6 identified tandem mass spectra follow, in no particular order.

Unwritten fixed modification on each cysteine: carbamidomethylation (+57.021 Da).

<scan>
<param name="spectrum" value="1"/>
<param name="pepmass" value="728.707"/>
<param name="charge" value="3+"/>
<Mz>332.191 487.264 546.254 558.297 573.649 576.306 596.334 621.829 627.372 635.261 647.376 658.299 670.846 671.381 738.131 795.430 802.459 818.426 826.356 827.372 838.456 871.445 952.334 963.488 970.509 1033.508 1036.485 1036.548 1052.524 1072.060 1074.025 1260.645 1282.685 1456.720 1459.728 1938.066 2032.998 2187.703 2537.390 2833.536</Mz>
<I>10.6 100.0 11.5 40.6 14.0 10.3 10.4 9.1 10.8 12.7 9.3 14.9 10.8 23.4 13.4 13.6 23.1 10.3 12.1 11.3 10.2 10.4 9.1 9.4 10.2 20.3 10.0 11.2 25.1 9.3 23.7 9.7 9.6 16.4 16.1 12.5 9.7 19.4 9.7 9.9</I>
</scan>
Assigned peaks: 487.264 y5; 558.297 y6; 671.381 y7; 818.426 y8; 1033.508 y11; 826.356 b7; 1052.524 b9; 546.254 b5-H2O
Plausible peptides:
1. YADTLFDILVAGSM(+15.99)LAPGGTR (fairly confident, 90%)
Chemical formula: C97H154N24O31S | Calculated mass: 2183.0933 Da | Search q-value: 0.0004 | Protein's organism: Mus musculus

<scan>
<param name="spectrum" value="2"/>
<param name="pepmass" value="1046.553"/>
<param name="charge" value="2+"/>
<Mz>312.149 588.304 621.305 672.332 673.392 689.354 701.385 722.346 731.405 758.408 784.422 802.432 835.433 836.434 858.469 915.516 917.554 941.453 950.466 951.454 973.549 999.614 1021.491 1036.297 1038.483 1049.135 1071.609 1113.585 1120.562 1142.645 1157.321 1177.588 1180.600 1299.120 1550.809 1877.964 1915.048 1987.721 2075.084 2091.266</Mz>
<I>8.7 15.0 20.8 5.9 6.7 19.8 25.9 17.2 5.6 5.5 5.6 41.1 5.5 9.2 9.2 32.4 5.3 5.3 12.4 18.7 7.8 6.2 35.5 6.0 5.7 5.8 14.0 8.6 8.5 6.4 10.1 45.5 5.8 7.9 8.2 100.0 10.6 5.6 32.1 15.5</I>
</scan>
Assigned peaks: 621.305 y5; 722.346 y6; 835.433 y7; 950.466 y8; 1021.491 y9; 1120.562 y10; 1177.588 y11; 1877.964 y17; 689.354 b6; 802.432 b7; 915.516 b8; 1071.609 b10; 1142.645 b11; 1113.585 y11-CH4SO; 784.422 b7-H2O; 588.304 int PVDYL; 701.385 int PVDYLL
Plausible peptides:
1. LTPVDYLLGVADLTGELM(+15.99)R (confident, 99%)
Chemical formula: C93H154N22O30S | Calculated mass: 2091.0922 Da | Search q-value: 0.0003 | Protein's organism: Mus musculus

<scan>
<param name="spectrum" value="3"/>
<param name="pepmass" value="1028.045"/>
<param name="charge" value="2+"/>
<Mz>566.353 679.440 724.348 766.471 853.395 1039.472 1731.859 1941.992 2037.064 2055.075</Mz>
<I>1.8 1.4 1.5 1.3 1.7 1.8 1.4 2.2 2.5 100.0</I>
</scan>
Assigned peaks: 724.348 y6; 853.395 y7; 1039.472 y8; 1731.859 y14; 1941.992 y16; 566.353 b5; 679.440 b6; 766.471 b7; 2055.075 prec
Plausible peptides:
1. LPILELSHIWELSDFDK (fairly confident, 90%)
Chemical formula: C97H147N21O28 | Calculated mass: 2054.0724 Da | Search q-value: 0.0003 | Protein's organism: Mus musculus

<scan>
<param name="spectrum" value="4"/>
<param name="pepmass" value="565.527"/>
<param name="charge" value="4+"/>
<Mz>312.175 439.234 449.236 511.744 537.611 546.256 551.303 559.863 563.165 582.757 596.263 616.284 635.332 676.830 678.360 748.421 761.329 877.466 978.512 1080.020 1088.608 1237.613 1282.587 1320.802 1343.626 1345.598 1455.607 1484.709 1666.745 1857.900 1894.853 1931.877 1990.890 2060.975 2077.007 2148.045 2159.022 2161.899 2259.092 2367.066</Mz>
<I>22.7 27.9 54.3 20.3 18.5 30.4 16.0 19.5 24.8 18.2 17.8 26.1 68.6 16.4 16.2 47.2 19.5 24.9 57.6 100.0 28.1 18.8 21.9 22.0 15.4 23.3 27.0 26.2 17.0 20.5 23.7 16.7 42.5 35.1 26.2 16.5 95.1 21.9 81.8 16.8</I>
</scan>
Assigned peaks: 312.175 y2; 449.236 y3; 635.332 y5; 748.421 y6; 877.466 y7; 439.234 y7++; 978.512 y8; 1237.613 y10; 676.830 y11++; 616.284 y15+++; 2060.975 y17; 511.744 b9++; 582.757 b10-H2O++; 2259.092 prec
Plausible peptides:
1. TPLTHLDEDCVTELSVHHR (confident, 99%)
Chemical formula: C95H151N29O33S | Calculated mass: 2258.0750 Da | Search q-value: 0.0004 | Protein's organism: Mus musculus

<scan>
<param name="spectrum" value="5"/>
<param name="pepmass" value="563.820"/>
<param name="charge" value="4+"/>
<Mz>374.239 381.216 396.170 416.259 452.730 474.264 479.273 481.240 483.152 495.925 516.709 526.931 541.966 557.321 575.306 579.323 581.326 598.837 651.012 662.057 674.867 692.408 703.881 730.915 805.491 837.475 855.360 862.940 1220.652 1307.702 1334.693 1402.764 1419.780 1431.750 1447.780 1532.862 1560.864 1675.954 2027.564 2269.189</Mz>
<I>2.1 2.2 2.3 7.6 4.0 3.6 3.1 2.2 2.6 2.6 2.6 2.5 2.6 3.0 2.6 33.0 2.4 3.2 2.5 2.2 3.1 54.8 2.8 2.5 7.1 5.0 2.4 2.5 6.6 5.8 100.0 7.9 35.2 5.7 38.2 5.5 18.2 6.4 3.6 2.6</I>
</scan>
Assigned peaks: 416.259 y3; 579.323 y4; 692.408 y5; 805.491 y6; 575.306 b9++; 1220.652 b10; 1334.693 b11; 1447.780 b12; 1560.864 b13; 837.475 b14++; 1419.780 a12; 1532.862 a13
Plausible peptides:
1. RYQDAIRVFANILLYIQR (fairly confident, 90%)
Chemical formula: C104H166N30O26 | Calculated mass: 2251.2590 Da | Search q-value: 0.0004 | Protein's organism: Mus musculus

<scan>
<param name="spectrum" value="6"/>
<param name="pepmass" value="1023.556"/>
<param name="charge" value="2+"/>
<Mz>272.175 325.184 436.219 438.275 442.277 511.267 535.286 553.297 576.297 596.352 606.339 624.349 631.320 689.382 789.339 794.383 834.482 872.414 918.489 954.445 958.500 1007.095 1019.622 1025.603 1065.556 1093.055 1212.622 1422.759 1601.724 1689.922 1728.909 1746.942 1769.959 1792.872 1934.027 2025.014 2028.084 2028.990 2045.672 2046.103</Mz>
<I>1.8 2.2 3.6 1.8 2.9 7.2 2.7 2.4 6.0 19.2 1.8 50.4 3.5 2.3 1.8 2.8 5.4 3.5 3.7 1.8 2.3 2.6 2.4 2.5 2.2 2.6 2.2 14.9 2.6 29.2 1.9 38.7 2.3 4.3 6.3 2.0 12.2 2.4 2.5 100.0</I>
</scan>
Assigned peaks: 576.297 y5; 689.382 y6; 918.489 y8; 1065.556 y9; 1212.622 y10; 1422.759 y12; 1689.922 y15; 1746.942 y16; 511.267 b5; 624.349 b6; 834.482 b8; 958.500 y17-NH3++; 606.339 b6-H2O; 272.175 a2; 596.352 a6; 2046.103 prec; 325.184 int GPGL
Plausible peptides:
1. LWGPGLPIFFQTLSDINK (confident, 99%)
Chemical formula: C99H148N22O25 | Calculated mass: 2045.0986 Da | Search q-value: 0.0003 | Protein's organism: Mus musculus

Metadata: The sample is from Mus musculus. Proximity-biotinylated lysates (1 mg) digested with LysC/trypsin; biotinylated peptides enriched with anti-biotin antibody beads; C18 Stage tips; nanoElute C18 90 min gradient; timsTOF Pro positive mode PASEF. The enzyme used for digestion was trypsin. Mass spectrometer: timsTOF Pro. Peaks come from MaxQuant's processed lists, in which most multiply charged fragments are given as 1+.